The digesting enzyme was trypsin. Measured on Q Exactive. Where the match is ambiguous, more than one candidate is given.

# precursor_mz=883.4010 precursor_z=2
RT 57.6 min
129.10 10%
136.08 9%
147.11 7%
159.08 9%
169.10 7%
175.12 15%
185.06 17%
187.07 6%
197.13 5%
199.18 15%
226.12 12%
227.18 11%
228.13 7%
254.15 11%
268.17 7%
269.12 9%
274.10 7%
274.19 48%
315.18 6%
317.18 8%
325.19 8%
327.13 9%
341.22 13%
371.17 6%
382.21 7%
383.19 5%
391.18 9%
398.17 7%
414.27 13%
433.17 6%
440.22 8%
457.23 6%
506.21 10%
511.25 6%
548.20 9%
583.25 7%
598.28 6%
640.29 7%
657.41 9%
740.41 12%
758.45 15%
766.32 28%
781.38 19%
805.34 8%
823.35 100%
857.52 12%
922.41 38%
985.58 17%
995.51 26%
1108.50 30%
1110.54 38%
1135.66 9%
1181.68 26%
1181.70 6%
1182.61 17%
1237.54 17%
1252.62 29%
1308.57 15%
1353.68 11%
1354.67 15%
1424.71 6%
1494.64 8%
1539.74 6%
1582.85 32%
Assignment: GTIDAAEWVGPYDDEK 99%
Modified residues: none
Theoretical neutral mass: 1764.7843 Da
Backbone bonds with an ion: 11 of 15
Measured neutral mass: 1764.787 Da
Order not fixed by the main ion series: G1-T2, D4-A5, P11-Y12, D14-E15
Annotation: 147.11 -> y1; 391.18 -> y3; 506.21 -> y4; 766.32 -> y6; 823.35 -> y7; 922.41 -> y8; 1108.50 -> y9; 1237.54 -> y10; 1308.57 -> y11; 1494.64 -> y13; 159.08 -> b2; 129.10 -> y1-H2O; 805.34 -> y7-H2O; 254.15 -> b3-H2O; 440.22 -> b5-H2O; 511.25 -> b6-H2O; 640.29 -> b7-H2O; 433.17 -> internal GPYD; 136.08 -> imm(Y)